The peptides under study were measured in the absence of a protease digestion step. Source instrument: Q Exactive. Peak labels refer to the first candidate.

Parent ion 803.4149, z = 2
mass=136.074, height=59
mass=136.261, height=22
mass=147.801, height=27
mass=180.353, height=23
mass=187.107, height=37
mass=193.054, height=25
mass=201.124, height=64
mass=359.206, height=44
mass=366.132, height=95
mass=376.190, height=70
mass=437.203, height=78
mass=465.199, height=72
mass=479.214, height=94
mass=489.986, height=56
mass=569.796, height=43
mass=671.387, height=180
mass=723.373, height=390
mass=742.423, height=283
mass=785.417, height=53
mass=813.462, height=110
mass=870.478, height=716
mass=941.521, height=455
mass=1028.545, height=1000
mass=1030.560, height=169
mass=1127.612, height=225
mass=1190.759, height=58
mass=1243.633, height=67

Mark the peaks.
359.206 -> y3, 671.387 -> y7, 742.423 -> y8, 813.462 -> y9, 870.478 -> y10, 941.521 -> y11, 1028.545 -> y12, 1127.612 -> y13, 201.124 -> b2, 479.214 -> b4, 187.107 -> internal VS, 366.132 -> internal SYD, 465.199 -> internal SYDV, 136.074 -> imm. Y

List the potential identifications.
ISYDVSAGAAGGVVSPR (0.99)

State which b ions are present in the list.
b2 and b4.

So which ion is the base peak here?
m/z 1028.545 is y12: the last 12 residues (SAGAAGGVVSPR), charge 1+.